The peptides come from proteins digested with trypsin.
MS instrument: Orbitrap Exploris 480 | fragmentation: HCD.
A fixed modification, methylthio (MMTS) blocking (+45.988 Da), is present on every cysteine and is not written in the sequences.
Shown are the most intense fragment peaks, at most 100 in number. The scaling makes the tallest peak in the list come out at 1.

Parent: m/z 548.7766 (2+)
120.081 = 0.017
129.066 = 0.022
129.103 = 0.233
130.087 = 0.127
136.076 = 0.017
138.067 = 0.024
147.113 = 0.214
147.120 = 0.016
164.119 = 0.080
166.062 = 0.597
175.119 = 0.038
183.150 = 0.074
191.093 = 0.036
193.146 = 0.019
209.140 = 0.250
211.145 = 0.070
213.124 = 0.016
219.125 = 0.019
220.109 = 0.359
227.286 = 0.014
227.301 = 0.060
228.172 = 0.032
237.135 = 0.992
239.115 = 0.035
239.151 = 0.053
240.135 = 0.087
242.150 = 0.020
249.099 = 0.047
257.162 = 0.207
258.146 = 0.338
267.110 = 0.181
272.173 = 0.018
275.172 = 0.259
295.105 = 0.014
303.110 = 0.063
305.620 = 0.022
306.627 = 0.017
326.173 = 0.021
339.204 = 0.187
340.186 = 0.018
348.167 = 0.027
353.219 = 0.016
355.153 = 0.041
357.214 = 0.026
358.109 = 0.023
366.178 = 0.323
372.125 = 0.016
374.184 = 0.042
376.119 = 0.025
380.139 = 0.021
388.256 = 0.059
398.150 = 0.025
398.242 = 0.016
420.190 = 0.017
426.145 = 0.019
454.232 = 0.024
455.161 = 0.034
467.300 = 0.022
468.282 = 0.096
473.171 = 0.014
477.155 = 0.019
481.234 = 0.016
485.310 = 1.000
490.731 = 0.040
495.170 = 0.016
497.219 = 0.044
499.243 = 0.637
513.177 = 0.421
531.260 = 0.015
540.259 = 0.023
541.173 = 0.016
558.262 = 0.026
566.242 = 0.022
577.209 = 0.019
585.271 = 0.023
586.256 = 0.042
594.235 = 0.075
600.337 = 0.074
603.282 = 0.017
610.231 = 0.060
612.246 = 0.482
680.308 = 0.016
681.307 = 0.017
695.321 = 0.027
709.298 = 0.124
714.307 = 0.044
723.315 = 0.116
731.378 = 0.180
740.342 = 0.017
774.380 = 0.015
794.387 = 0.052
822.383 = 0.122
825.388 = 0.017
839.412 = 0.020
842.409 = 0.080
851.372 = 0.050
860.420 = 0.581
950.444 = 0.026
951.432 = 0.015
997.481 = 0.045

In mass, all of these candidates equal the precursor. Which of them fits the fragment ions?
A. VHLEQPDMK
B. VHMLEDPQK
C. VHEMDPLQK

VHEMDPLQK, listed as C.

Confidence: very high
Ions assigned: y1-H2O at 129.10 | y1-NH3 at 130.09 | y1 at 147.11 | int PL-CO at 183.15 | a2 at 209.14 | int PL at 211.15 | b2-H2O at 219.13 | b2 at 237.14 | int HE-CO at 239.12 | int LQ at 242.15 | int HE-H2O at 249.10 | y2-H2O at 257.16 | y2-NH3 at 258.15 | int HE at 267.11 | y2 at 275.17 | b5++ at 306.63 | int DPL at 326.17 | int PLQ at 339.20 | b3-H2O at 348.17 | b6++ at 355.15 | int EMD-H2O at 358.11 | b3 at 366.18 | int EMD at 376.12 | int HEM-H2O at 380.14 | y3 at 388.26 | int HEM at 398.15 | int DPLQ at 454.23 | y4-H2O at 467.30 | y4-NH3 at 468.28 | int EMDP at 473.17 | y4 at 485.31 | y8-NH3++ at 490.73 | b4 at 497.22 | y8++ at 499.24 | int HEMD at 513.18 | prec-NH3++ at 540.26 | b5-H2O at 594.24 | y5 at 600.34 | b5 at 612.25 | a6 at 681.31 | b6 at 709.30 | y6 at 731.38 | a7 at 794.39 | b7 at 822.38 | y7-H2O at 842.41 | y7 at 860.42 | b8 at 950.44 | y8 at 997.48